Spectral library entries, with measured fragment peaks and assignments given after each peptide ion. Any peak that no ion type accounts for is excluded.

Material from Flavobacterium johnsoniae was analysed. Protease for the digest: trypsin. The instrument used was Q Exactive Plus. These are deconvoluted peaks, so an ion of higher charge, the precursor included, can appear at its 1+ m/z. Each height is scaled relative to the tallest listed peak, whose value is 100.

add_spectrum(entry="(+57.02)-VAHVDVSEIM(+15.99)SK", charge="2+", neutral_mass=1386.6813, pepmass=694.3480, peak_list={110.072: (32.9, "imm(H)"), 129.102: (47.6, "a1"), 130.086: (6.6, "y1-NH3"), 147.113: (11.1, "y1"), 200.139: (30.7, "a2"), 209.104: (7.0, "internal AH"), 209.140: (7.0, "internal HV-CO"), 228.134: (13.3, "b2"), 234.144: (13.5, "y2"), 237.135: (6.4, "internal HV"), 317.182: (5.0, "y3-CH4SO"), 365.193: (32.1, "b3"), 381.178: (9.1, "y3"), 464.262: (13.2, "b4"), 494.264: (6.2, "y4"), 579.289: (7.3, "b5"), 678.356: (4.9, "b6"), 710.335: (7.2, "y6"), 745.412: (4.0, "y7-CH4SO"), 809.407: (6.4, "y7"), 860.435: (14.1, "y8-CH4SO"), 876.415: (3.0, "b8-H2O"), 894.429: (9.2, "b8"), 924.435: (36.2, "y8"), 959.502: (15.7, "y9-CH4SO"), 1007.500: (6.7, "b9"), 1023.497: (27.7, "y9"), 1096.567: (31.3, "y10-CH4SO"), 1154.541: (4.8, "b10"), 1160.559: (84.3, "y10"), 1231.596: (18.8, "y11"), 1387.688: (100.0, "prec")})
Confidence: 0.85